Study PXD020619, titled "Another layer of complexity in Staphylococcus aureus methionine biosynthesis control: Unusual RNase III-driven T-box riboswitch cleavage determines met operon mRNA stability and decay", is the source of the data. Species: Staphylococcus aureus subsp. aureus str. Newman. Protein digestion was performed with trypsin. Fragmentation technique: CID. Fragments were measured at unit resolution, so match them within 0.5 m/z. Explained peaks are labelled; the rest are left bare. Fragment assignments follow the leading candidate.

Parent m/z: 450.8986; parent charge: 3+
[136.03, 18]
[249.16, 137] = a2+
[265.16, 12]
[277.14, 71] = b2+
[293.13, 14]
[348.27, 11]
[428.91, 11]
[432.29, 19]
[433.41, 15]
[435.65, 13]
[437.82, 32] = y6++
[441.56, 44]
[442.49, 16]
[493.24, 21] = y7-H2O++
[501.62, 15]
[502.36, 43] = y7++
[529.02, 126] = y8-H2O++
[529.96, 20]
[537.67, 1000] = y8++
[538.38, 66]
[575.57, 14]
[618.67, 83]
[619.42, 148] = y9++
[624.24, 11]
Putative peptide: LYAEFENYK[+8.0142]R[+10.0083]
Confidence: 99%
Elemental formula: C50[13C]12H89N9[15N]6O18
Calculated monoisotopic mass: 1349.6735 Da
Precursor error: +0.4 ppm
Intensity explained: 80%
Backbone bonds with an ion: 4 of 9
From protein: Protein GrpE (grpE, A6QHC4)
Organism: Staphylococcus aureus